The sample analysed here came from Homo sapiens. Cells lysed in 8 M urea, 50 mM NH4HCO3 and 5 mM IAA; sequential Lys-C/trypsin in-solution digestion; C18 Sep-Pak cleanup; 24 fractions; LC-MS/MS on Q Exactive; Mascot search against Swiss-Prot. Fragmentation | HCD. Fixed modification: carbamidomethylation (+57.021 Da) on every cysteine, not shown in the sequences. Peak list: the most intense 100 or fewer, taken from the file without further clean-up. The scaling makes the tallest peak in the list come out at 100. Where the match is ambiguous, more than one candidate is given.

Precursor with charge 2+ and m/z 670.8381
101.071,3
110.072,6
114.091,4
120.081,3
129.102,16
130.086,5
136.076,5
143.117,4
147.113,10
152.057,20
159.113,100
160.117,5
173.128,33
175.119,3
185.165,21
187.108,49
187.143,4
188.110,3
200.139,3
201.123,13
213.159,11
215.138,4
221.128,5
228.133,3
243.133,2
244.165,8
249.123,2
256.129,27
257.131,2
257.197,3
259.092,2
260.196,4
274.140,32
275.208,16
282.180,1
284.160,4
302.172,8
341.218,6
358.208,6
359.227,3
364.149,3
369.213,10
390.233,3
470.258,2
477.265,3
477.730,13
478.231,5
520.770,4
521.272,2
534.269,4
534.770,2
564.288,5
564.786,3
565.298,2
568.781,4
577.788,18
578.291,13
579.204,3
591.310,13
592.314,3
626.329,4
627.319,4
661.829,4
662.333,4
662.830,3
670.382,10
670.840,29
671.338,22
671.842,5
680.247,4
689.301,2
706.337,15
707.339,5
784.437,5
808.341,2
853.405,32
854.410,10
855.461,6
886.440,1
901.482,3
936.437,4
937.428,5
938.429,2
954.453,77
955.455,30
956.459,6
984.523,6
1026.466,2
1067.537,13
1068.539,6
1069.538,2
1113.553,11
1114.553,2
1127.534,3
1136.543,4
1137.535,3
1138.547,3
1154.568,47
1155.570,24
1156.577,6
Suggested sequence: SVSITFDNSDKK
ID confidence: firm
PTMs: none; Mass error: -0.2 ppm; Intensity explained: 80%; Bond coverage: 11 of 11; Protein match: Structural maintenance of chromosomes protein 2 (SMC2, O95347); Residues: 78-89; Organism: Homo sapiens; Order not fixed by the main ion series: none
Ion assignments: imm F 120.081 | y1-H2O 129.102 | y1-NH3 130.086 | y1 147.113 | a2 159.113 | a2+i 160.117 | internal SI-CO 173.128 | b2 187.108 | internal IT-CO 187.143 | b2+i 188.110 | internal SI 201.123 | internal IT 215.138 | internal TF-CO 221.128 | internal TF 249.123 | b3-H2O 256.129 | b3-H2O+i 257.131 | y2-H2O 257.197 | b3 274.140 | y2 275.208 | internal SIT-H2O 284.160 | internal SIT 302.172 | internal TFD 364.149 | b4-H2O 369.213 | y3 390.233 | b5-H2O 470.258 | y4 477.265 | y8²⁺ 477.730 | y8²⁺+i 478.231 | y9²⁺ 534.269 | y9²⁺+i 534.770 | y10-H2O²⁺ 568.781 | y10²⁺ 577.788 | y10²⁺+i 578.291 | y5 591.310 | y5+i 592.314 | y11²⁺ 627.319 | parent-H2O²⁺ 661.829 | parent-H2O²⁺+i 662.333 | parent-H2O²⁺+2i 662.830 | parent²⁺ 670.840 | parent²⁺+i 671.338 | parent²⁺+2i 671.842 | y6 706.337 | y6+i 707.339 | y7 853.405 | y7+i 854.410 | y8-H2O 936.437 | y8-NH3 937.428 | y8-NH3+i 938.429 | y8 954.453 | y8+i 955.455 | y8+2i 956.459 | y9 1067.537 | y9+i 1068.539 | y9+2i 1069.538 | y10 1154.568 | y10+i 1155.570 | y10+2i 1156.577